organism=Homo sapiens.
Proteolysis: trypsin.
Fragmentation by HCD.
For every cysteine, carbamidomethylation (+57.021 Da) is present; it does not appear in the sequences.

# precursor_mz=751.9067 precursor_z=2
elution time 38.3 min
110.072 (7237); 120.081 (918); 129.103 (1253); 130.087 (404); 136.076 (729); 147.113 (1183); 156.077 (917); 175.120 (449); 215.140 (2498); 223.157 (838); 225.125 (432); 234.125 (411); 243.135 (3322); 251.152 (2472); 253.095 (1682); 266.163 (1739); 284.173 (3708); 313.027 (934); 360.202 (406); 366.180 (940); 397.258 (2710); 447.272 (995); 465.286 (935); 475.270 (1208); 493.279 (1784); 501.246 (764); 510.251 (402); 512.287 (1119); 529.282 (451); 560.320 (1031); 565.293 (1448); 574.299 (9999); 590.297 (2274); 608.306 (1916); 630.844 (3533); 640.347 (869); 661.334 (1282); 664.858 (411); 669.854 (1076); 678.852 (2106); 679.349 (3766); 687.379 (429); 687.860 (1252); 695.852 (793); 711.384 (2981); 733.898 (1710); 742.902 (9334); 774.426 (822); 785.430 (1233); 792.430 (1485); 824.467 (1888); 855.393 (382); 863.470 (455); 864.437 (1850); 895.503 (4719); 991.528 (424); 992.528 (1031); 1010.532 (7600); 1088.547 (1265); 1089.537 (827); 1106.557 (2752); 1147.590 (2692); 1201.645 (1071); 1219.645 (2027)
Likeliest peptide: Q[+0.9840]LLHDALAQDLHK 99%
Monoisotopic mass: 1501.7889 Da
Precursor mass error: +6.6 ppm
Source protein: Aldehyde dehydrogenase family 3 member B1 (ALDH3B1, P43353)
Position in protein: 42-54
Taxon: Homo sapiens
Measured neutral mass: 1501.799 Da
Residues whose order the peaks leave open: none
Annotation: 147.113 -> y1 +K | 284.173 -> y2 +H | 397.258 -> y3 +L | 512.287 -> y4 +D | 640.347 -> y5 +Q | 711.384 -> y6 +A | 824.467 -> y7 +L | 895.503 -> y8 +A | 1010.532 -> y9 +D | 1147.590 -> y10 +H | 574.299 -> y10 2+ | 630.844 -> y11 2+ +L | 687.379 -> y12 2+ +L | 243.135 -> b2 +Q[+0.9840]L | 493.279 -> b4 +LH | 608.306 -> b5 +D | 679.349 -> b6 +A | 792.430 -> b7 +L | 863.470 -> b8 +A | 991.528 -> b9 +Q | 1106.557 -> b10 +D | 1219.645 -> b11 +L | 678.852 -> b12 2+ +H | 129.103 -> y1-H2O | 130.087 -> y1-NH3 | 266.163 -> y2-H2O | 992.528 -> y9-H2O | 565.293 -> y10-H2O 2+ | 225.125 -> b2-H2O | 475.270 -> b4-H2O | 590.297 -> b5-H2O | 661.334 -> b6-H2O | 774.426 -> b7-H2O | 1088.547 -> b10-H2O | 1089.537 -> b10-NH3 | 669.854 -> b12-H2O 2+ | 215.140 -> a2 | 465.286 -> a4 | 742.902 -> p-H2O 2+ | 223.157 -> int(LH-CO) | 251.152 -> int(LH) | 253.095 -> int(HD) | 366.180 -> int(LHD) | 110.072 -> immonium H